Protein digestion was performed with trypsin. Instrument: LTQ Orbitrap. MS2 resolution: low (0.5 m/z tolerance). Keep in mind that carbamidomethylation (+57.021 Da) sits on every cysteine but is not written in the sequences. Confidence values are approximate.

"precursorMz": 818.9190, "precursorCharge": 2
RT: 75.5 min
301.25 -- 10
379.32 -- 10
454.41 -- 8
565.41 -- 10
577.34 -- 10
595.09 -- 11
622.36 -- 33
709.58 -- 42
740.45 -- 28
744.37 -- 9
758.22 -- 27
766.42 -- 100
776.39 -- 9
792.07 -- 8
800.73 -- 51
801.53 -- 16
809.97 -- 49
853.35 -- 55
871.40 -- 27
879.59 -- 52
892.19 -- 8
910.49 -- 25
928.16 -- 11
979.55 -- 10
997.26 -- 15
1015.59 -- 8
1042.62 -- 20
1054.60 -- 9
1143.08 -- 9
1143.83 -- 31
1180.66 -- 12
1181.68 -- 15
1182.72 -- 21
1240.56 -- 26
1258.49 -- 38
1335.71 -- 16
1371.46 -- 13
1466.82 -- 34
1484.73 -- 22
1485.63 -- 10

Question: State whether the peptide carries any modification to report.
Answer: Yes. Reportable: a heavy SILAC label on K15.

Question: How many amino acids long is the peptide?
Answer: Peptide length = 15 residues.

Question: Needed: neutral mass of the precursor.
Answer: In daltons, 1635.823, from (m/z − 1.00728) × 2.

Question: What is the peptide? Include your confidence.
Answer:
- GGTYDTYIGSGWLIK[Label:13C(6)], 0.99

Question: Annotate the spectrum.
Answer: {"y7": 766.42, "b8-H2O": 853.35, "y8": 879.59, "precursor-H2O^2": 809.97, "y6": 709.58, "b12 or y11": 1258.49, "y5": 622.36, "y10": 1143.83, "b7-H2O": 740.45, "b7": 758.22, "b8": 871.40, "b12-H2O or y11-H2O": 1240.56, "b9-H2O": 910.49, "b14": 1484.73, "y9": 1042.62, "b10-H2O": 997.26, "b13": 1371.46, "b6": 595.09, "b9": 928.16, "y3": 379.32, "b14+i": 1485.63, "y4": 565.41, "b6-H2O": 577.34, "b11-H2O": 1054.60, "b10": 1015.59}

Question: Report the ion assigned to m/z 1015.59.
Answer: m/z 1015.59 represents b10, namely the first 10 residues (GGTYDTYIGS), charge 1+.

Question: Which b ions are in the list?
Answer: b6, b7, b8, b9, b10, b13 and b14.

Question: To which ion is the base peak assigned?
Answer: The m/z 766.42 peak is y7, meaning the last 7 residues (GSGWLIK), charge 1+.